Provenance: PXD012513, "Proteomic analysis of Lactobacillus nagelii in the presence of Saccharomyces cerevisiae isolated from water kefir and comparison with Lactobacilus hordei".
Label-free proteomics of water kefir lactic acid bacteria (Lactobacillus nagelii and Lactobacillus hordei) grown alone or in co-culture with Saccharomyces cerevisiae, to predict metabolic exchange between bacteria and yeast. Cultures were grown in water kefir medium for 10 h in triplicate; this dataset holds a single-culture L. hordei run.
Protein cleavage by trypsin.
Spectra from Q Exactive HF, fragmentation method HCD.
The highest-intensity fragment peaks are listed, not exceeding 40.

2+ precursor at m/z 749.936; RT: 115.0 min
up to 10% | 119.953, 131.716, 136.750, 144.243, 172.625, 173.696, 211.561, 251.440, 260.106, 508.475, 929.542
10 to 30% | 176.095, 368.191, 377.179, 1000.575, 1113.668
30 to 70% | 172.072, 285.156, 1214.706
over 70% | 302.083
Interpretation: NGLTLAEWQLLLK
Estimated probability: 0.90
Could also be: none
Elemental formula: C70H115N17O19 | Calculated mass: 1497.8555 Da | Explained intensity: 47% | Bonds covered: 5 of 12 | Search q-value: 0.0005 | From protein: Transcriptional regulator (BSQ49_06215, A0A3Q8C9H9) | Residues whose order the peaks leave open: N1-G2, E7-K13
Peak annotations:
929.542,y7
1000.575,y8
1113.668,y9
1214.706,y10
172.072,b2
285.156,b3
368.191,b4-18